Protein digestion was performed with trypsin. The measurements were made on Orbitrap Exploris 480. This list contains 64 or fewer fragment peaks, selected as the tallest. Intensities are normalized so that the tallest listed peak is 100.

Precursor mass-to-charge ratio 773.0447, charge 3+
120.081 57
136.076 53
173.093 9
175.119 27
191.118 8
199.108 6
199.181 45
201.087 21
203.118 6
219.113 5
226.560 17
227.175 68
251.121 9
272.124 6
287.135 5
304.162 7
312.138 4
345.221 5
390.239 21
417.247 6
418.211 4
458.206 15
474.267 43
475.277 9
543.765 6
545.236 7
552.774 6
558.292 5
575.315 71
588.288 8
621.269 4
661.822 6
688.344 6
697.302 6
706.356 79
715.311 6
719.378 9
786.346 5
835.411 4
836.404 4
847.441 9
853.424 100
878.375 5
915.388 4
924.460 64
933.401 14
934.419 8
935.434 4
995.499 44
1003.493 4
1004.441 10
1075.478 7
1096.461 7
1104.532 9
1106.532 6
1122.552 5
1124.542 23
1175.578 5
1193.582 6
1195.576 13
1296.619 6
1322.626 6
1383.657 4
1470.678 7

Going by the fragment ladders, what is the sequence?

Precursor: m/z 773.0447; charge: 3+; neutral mass: 2316.112 Da.

We read the y series from the C-terminus, starting from water plus a proton (19.018):
y1 175.119: +156.101 = R
y2 304.162: +129.043 = E
y3 417.247: +113.085 = L/I
y4 474.267: +57.020 = G
y5 575.315: +101.048 = T
y6 706.356: +131.041 = M
y7 853.424: +147.068 = F
y8 924.460: +71.036 = A
y9 995.499: +71.039 = A
y10 1124.542: +129.043 = E
y11 1195.576: +71.034 = A
y12 1296.619: +101.043 = T
y13 1383.657: +87.038 = S
y14 1470.678: +87.021 = S
Subtract the last y ion from the whole peptide (MH+): 846.44 = residues not identified by this step

Take a proton (1.007) as the start and read the b series from the N-terminus:
b2 227.175: +226.168 = a gap consistent with L/I + L/I
b3 390.239: +163.064 = Y
b? 719.378: +329.139 = residues not identified by this step
b? 847.441: +128.063 = Q
b? 1122.552: +275.111 = tentatively F + Q, or K + M(+15.99), or M(+15.99) + Q, order unknown
b? 1193.582: +71.030 = A
b? 1322.626: +129.044 = E

Sequence with mass gaps: {226.168}Y{329.139}QSSTAEAAFMTGLER. L stands for leucine or isoleucine, which have the same mass.

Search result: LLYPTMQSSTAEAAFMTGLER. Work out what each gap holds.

226.168: LL, 226.168 by calculation
329.139: PTM, 329.141 by calculation
Its calculated mass is 2316.113 Da, and the precursor gives 2316.112.

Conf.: 0.99
Labelled peaks:
ion	m/z
y7+	853.42
y6+	706.36
y5+	575.32
b2+	227.18
y8+	924.46
F immonium	120.08
Y immonium	136.08
a2+	199.18
y9+	995.50
y4+	474.27
y1+	175.12
y10+	1124.54
b3+	390.24
internal AE	201.09
internal PTMQ	458.21
y11+	1195.58
internal TA	173.09
b7+	847.44
b6+	719.38
b10-H2O+	1104.53
internal AF-CO	191.12
y2+	304.16
internal PTMQS	545.24
y14+	1470.68
internal PT	199.11
y6-H2O+	688.34
b11+	1193.58
y10-H2O+	1106.53
internal AEA	272.12
y3+	417.25
y12+	1296.62
b12+	1322.63
y5-NH3+	558.29
y2-NH3+	287.14
internal AF	219.11
b10+	1122.55
b11-H2O+	1175.58
y7-H2O+	835.41
y7-NH3+	836.40
y7-H2O++	418.21
b9-H2O+	1003.49
y13+	1383.66